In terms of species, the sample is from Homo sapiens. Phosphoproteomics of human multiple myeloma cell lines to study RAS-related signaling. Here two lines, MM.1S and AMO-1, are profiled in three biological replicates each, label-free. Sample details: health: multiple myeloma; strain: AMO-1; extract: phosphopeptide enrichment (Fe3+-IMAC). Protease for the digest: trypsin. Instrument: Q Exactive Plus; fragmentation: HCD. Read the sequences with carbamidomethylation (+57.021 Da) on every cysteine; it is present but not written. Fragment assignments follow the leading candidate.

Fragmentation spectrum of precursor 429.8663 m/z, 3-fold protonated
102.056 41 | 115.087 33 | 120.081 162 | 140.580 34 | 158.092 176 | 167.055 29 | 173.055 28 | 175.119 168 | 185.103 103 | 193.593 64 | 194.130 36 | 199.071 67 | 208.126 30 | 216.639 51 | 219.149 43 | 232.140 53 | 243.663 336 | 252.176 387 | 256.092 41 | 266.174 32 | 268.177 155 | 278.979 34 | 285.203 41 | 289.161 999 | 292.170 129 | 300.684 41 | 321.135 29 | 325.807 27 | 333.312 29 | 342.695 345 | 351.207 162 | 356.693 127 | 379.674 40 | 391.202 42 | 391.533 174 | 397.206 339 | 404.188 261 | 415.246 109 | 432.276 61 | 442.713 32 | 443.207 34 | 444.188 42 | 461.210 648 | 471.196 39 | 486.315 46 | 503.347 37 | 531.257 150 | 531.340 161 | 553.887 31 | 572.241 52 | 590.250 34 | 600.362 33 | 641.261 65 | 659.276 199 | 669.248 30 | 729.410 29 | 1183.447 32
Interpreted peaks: y1 = 175.119; y2 = 232.140; y3 = 289.161; y4 = 404.188; y5 = 461.210; y6 = 590.250; b2 = 285.203; b3 = 432.276; b3^2 = 216.639; b4 = 531.340; b4^2 = 266.174; y1-NH3 = 158.092; y4-H2O^2 = 193.593; y6-H2O = 572.241; y7-H3PO4 = 659.276; y8-H3PO4^2 = 379.674; y10-H3PO4^2 = 531.257; b2-NH3 = 268.177; b3-NH3 = 415.246; b3-NH3^2 = 208.126; b5-H3PO4 = 600.362; b5-H3PO4^2 = 300.684; b6-H3PO4 = 729.410; a4 = 503.347; precursor-H3PO4^3 = 397.206; int(GD) = 173.055; immonium E = 102.056; immonium F = 120.081
Rank 1: KRFVS[Phospho]EGDGGR
Estimated probability: 99%
Not ruled out: none in contention
Calculated monoisotopic mass: 1286.5769 Da
Mass error: +0.2 ppm
Matched intensity: 62%
Cleavages seen: 9 of 10
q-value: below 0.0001
Species: Homo sapiens
Precursor neutral mass: 1286.577 Da
Residues the ladder does not order: K1-R2